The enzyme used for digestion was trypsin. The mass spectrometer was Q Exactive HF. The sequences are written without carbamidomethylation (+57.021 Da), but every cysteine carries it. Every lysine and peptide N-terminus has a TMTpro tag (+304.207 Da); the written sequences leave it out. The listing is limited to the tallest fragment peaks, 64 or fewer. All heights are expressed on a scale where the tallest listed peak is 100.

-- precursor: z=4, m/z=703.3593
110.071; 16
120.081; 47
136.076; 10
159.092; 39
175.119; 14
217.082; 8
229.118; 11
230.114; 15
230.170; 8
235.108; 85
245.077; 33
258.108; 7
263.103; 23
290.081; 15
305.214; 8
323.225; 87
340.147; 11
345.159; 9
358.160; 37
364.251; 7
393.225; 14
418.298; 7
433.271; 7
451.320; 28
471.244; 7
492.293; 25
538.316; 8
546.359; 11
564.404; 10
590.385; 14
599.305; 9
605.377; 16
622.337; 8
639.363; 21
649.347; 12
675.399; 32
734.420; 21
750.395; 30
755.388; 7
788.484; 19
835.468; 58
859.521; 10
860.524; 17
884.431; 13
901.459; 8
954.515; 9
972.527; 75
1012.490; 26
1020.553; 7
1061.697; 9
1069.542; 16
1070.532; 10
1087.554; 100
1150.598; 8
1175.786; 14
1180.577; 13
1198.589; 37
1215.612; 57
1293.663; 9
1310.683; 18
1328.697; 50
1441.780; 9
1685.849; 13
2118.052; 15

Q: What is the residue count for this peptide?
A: 21 residues in total.

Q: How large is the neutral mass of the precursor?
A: A neutral mass of 2809.408 Da follows from (m/z − 1.00728) × 4.

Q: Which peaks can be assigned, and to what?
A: y_1 +R 175.119, y_3 +FA 393.225, y_4 +V 492.293, y_5 +I 605.377, y_6 +E 734.420, y_7 +T 835.468, y_8 +H 972.527, y_9 +N(deam) 1087.554, y_10 +Q 1215.612, y_11 +L 1328.697, y_12 +I 1441.780, y_14 +DE 1685.849, b_4 755.388, b_5 +E 884.431, b_6 +Q 1012.490, y_8-H2O 954.515, y_9-H2O 1069.542, y_9-NH3 1070.532, y_10-NH3 1198.589, y_10-H2O++ 599.305, y_11-H2O 1310.683, internal SE 217.082, internal ID 229.118, internal EQ-CO 230.114, internal DE 245.077, internal EQ 258.108, internal IDE 358.160, internal IDEI 471.244, imm H 110.071, imm F 120.081, cleaved tag 305.214

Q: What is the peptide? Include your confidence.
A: DFTSEQIDEILQN(deam)HTEIVFAR (confident, 99%)

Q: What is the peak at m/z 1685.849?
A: That's y_14 at m/z 1685.849, in other words the last 14 residues (DEILQNHTEIVFAR), charge 1+.

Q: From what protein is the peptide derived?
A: Sodium/potassium-transporting ATPase subunit alpha-3 (Atp1a3, P06687), residues 662 to 682.

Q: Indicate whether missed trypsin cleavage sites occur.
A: Zero.